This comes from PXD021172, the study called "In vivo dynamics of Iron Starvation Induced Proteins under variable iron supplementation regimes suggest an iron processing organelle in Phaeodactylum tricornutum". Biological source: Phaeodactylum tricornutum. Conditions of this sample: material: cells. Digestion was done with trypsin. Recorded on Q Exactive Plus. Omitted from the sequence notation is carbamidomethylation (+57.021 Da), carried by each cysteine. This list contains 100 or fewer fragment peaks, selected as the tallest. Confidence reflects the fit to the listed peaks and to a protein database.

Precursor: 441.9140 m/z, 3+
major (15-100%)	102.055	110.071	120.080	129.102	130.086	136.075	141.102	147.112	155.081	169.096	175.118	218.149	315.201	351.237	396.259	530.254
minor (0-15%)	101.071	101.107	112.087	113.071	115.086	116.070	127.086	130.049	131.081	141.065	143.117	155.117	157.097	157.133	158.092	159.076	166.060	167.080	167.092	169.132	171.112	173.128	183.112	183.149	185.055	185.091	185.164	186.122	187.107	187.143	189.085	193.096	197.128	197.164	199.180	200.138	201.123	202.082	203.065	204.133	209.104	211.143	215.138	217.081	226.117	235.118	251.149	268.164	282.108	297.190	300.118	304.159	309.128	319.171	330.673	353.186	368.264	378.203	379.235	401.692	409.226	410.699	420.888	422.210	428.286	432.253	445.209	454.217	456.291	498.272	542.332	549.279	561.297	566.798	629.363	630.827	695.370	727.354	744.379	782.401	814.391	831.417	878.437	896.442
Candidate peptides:
* KGPLPSDSNIPAK, probability 99%
Modified residues: none
Monoisotopic mass: 1322.7194 Da
Matched intensity: 46%
Protein match: leucine--tRNA ligase (PTTT1_LOCUS47273, A0A8J9XBW5)
Observed mass: 1322.720 Da
Peak labels: 101.107 -> a1, 129.102 -> y1-H2O, 130.086 -> y1-NH3, 147.112 -> y1, 169.096 -> b2-NH3, 186.122 -> b2, 200.138 -> y2-H2O, 201.123 -> y2-NH3, 218.149 -> y2, 268.164 -> int. GPL, 282.108 -> int. PSD-H2O, 297.190 -> y3-H2O, 300.118 -> int. PSD, 315.201 -> y3, 368.264 -> a4, 379.235 -> b4-NH3, 396.259 -> b4, 428.286 -> y4, 542.332 -> y5, 561.297 -> y11-NH3(2+), 629.363 -> y6, 695.370 -> b7, 727.354 -> y7-NH3, 744.379 -> y7, 782.401 -> b8, 814.391 -> y8-NH3, 831.417 -> y8, 878.437 -> b9-H2O, 896.442 -> b9